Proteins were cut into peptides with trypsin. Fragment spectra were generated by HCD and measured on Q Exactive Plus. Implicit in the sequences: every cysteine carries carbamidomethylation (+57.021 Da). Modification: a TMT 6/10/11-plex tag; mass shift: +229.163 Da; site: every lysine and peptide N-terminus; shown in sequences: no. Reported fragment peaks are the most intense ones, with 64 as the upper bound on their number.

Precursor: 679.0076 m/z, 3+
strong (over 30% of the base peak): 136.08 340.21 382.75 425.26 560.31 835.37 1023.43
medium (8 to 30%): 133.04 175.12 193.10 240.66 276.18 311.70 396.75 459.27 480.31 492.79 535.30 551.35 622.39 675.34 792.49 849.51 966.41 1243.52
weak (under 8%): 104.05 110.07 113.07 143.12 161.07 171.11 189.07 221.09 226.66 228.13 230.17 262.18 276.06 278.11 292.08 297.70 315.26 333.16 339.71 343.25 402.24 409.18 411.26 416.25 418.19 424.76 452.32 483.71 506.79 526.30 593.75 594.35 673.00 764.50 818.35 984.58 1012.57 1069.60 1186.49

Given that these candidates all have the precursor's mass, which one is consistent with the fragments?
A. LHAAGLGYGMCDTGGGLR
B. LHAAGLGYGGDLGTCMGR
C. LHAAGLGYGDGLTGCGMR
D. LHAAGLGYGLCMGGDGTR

Option A: LHAAGLGYGMCDTGGGLR. b and y ions matched in the spectrum: 29 for A, 23 for B, 23 for C and 23 for D.

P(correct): 0.99
Labelled peaks:
175.12: y1
402.24: y4
459.27: y5
560.31: y6
675.34: y7
835.37: y8
418.19: y8++
966.41: y9
483.71: y9++
1023.43: y10
1186.49: y11
593.75: y11++
1243.52: y12
343.25: b1
480.31: b2
240.66: b2++
551.35: b3
276.18: b3++
622.39: b4
311.70: b4++
340.21: b5++
792.49: b6
396.75: b6++
849.51: b7
425.26: b7++
1012.57: b8
506.79: b8++
1069.60: b9
535.30: b9++
409.18: y8-H2O++
416.25: b7-H2O++
526.30: b9-H2O++
315.26: a1
452.32: a2
764.50: a6
984.58: a8
673.00: parent-H2O+++
143.12: int GL-CO
161.07: int GM-CO
171.11: int GL
189.07: int GM
193.10: int GY-CO
221.09: int GY
228.13: int GLG
276.06: int CD
278.11: int GYG
292.08: int MC
104.05: imm. M
110.07: imm. H
133.04: imm. C(cam)
136.08: imm. Y
230.17: intact tag